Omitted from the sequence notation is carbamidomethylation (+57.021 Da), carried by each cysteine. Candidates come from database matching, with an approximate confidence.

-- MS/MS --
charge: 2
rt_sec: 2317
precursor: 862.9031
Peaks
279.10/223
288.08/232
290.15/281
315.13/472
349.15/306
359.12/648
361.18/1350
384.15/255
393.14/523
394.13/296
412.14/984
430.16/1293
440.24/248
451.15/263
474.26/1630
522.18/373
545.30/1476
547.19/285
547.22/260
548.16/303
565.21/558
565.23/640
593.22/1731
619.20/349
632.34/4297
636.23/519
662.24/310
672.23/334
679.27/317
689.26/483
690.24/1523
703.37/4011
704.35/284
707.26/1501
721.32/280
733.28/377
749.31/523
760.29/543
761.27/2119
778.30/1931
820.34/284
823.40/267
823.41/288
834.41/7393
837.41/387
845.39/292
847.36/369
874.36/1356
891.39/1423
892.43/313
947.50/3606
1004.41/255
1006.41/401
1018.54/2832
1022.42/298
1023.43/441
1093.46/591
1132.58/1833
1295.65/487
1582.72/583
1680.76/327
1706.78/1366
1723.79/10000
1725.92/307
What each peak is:
y2 +DR	290.15
y3 +A	361.18
y4 +L	474.26
y5 +A	545.30
y6 +S	632.34
y7 +A	703.37
y8 +M	834.41
y9 +I	947.50
y10 +A	1018.54
y11 +N	1132.58
y12 +Y	1295.65
y15 +GDD	1582.72
b4	315.13
b5 +D	430.16
b6 +Y	593.22
b7 +N	707.26
b8 +A	778.30
b9 +I	891.39
b10 +M	1022.42
b11 +A	1093.46
b5-H2O	412.14
b7-H2O	689.26
b7-NH3	690.24
b8-H2O	760.29
b8-NH3	761.27
b9-NH3	874.36
b10-H2O	1004.41
a6	565.23
a7	679.27
DY internal	279.10
YNA internal	349.15
AGDD internal	359.12
GDDY internal	451.15
Leading candidate: AAGDDYNAIMASALADR
Confidence: near certain, 99%
Lower-ranked matches: none
PTMs: none
Formula: C71H113N21O27S
Theoretical neutral mass: 1723.7835 Da
Mass error: +4.7 ppm
Matched intensity: 70%
Bonds covered: 13 of 16
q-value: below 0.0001
Protein's organism: Caulobacter vibrioides
Neutral mass: 1723.792 Da

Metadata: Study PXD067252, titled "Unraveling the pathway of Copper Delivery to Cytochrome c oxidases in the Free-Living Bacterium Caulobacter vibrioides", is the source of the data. The biological source of the sample is Caulobacter vibrioides NA1000. The sample: strain: NA1000; material: whole cells. Digestion of the proteins employed trypsin. Acquired on timsTOF Pro.